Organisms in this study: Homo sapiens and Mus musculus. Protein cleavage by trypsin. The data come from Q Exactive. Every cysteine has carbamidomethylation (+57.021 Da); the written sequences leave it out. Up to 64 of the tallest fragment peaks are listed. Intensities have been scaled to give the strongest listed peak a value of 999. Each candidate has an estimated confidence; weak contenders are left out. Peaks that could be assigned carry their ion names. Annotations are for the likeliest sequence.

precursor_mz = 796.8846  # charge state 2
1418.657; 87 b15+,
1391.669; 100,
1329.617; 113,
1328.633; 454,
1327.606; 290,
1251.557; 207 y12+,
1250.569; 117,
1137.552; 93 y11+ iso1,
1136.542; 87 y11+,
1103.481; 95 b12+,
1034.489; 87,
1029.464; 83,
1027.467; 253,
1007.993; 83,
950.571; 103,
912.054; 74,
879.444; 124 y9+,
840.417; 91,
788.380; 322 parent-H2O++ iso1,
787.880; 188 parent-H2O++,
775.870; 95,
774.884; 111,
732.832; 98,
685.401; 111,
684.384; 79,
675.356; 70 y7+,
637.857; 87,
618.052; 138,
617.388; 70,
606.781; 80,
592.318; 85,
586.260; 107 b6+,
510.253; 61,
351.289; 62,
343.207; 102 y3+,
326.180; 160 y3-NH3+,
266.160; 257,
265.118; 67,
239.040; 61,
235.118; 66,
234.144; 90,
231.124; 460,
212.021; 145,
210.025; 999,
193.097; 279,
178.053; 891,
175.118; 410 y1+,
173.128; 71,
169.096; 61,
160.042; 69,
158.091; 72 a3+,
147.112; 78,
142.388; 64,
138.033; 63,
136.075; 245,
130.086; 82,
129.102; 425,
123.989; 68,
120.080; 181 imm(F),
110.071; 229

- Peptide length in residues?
  16 residues long.

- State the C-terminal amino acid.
  Arginine, written R.

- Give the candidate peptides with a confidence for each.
  GGARDEQGFGGAFPAR
Confidence: 99%
Other candidates: none close

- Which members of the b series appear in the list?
  b6, b12 and b15.

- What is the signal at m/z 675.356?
  It is y7+ at m/z 675.356: the last 7 residues (GGAFPAR), charge 1+.